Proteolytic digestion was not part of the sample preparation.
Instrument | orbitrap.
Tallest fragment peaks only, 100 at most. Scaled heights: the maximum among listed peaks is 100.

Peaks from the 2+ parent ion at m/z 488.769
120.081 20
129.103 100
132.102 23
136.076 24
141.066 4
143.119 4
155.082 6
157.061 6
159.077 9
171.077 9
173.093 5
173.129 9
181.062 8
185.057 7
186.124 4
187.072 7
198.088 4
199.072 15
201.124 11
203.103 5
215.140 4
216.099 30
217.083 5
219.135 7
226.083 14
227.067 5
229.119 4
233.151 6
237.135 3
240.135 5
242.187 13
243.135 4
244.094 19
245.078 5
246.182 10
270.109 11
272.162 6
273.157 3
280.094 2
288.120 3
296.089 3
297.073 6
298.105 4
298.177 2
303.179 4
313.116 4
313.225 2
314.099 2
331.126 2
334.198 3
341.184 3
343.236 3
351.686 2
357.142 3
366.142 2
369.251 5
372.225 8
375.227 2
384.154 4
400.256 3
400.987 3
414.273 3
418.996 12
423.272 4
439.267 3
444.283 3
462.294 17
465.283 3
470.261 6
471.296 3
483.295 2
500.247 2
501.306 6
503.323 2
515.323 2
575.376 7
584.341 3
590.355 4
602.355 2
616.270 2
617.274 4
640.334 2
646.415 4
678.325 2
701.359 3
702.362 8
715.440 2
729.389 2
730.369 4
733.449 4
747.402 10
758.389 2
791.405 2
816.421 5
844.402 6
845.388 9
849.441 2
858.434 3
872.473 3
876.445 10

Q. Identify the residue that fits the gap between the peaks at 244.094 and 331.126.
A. Spacing 87.032 -> serine (S), residue mass 87.032.

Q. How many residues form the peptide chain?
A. 9 residues in total.

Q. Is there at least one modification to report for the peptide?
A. No, none to report.

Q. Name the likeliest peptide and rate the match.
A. NESALKTTL
How sure: 0.98
Other possibilities: none close

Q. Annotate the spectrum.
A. y1 (132.10); y2 (233.15); y3 (334.20); y4 (462.29); y5 (575.38); y6 (646.42); y7 (733.45); b2 (244.09); b3 (331.13); y2-18 (215.14); y4-18 (444.28); y7-18 (715.44); b2-18 (226.08); b2-17 (227.07); b3-18 (313.12); b3-17 (314.10); b4-18 (384.15); a2 (216.10); int ESA-18 (270.11); int SAL (272.16); int ESA (288.12); int ALK (313.23); int LKT (343.24); int SALK (400.26); int ALKT (414.27)